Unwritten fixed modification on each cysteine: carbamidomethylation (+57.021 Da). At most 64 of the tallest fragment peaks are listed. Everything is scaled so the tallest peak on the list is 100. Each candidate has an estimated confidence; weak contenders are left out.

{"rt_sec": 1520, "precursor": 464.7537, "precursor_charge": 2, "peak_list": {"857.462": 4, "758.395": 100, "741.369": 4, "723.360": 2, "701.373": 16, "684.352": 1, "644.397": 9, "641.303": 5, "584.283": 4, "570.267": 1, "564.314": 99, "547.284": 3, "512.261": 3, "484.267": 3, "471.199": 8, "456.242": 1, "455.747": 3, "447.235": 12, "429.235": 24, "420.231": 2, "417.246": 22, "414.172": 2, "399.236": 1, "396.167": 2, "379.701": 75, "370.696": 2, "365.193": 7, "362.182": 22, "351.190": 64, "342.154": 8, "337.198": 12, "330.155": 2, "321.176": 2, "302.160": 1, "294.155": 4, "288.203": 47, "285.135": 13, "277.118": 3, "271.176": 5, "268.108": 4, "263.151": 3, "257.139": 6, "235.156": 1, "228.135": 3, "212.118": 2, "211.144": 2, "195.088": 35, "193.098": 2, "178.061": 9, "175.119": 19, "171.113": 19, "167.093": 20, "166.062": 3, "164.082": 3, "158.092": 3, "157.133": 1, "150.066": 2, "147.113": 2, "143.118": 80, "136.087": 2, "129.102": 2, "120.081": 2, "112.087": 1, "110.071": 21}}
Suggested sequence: AVGHFELR
Confidence: 99%
Alternative assignments: -
PTMs: none; Molecular formula: C42H65N13O11; Theoretical neutral mass: 927.4926 Da; Precursor mass error: +0.2 ppm; Explained intensity: 89%; Backbone bonds with an ion: 7 of 7
Fragment matches:
* 175.119 = y1
* 288.203 = y2
* 417.246 = y3
* 564.314 = y4
* 701.373 = y5
* 351.190 = y5++
* 758.395 = y6
* 379.701 = y6++
* 857.462 = y7
* 429.235 = y7++
* 171.113 = b2
* 228.135 = b3
* 365.193 = b4
* 512.261 = b5
* 641.303 = b6
* 158.092 = y1-NH3
* 271.176 = y2-NH3
* 399.236 = y3-H2O
* 547.284 = y4-NH3
* 684.352 = y5-NH3
* 741.369 = y6-NH3
* 370.696 = y6-H2O++
* 420.231 = y7-H2O++
* 143.118 = a2
* 337.198 = a4
* 484.267 = a5
* 455.747 = precursor-H2O++
* 456.242 = precursor-NH3++
* 167.093 = internal GH-CO
* 195.088 = internal GH
* 257.139 = internal HF-CO
* 277.118 = internal FE
* 285.135 = internal HF
* 294.155 = internal VGH
* 342.154 = internal GHF
* 471.199 = internal GHFE
* 110.071 = imm. H
* 112.087 = imm. R-NH3
* 120.081 = imm. F

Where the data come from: Conditions of this sample: run type: standard. MS2 fragmentation method: HCD. Sample: chemically synthesised peptides.